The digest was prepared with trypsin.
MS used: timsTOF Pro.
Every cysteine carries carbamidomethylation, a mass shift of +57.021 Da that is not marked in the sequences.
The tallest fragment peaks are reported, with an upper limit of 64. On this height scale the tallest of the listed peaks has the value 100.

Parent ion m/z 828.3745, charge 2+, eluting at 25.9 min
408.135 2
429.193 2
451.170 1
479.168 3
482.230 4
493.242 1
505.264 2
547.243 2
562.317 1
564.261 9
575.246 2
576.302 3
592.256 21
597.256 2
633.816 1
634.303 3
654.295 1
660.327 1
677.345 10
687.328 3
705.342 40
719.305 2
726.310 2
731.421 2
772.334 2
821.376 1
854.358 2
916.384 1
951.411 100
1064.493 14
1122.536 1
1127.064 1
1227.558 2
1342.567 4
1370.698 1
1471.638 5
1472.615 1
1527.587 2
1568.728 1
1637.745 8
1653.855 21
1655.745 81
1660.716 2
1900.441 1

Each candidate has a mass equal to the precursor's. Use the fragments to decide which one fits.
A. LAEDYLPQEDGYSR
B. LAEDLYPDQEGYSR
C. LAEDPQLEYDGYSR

A
Ion matches (b and y): 12 for A, 8 for B and 6 for C.

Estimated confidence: 0.99
Identified fragments: 482.230 is y4 | 597.256 is y5 | 726.310 is y6 | 854.358 is y7 | 951.411 is y8 | 1064.493 is y9 | 1227.558 is y10 | 1342.567 is y11 | 1471.638 is y12 | 429.193 is b4 | 592.256 is b5 | 705.342 is b6 | 687.328 is b6-H2O | 564.261 is a5 | 677.345 is a6 | 1655.745 is parent | 408.135 is internal EDY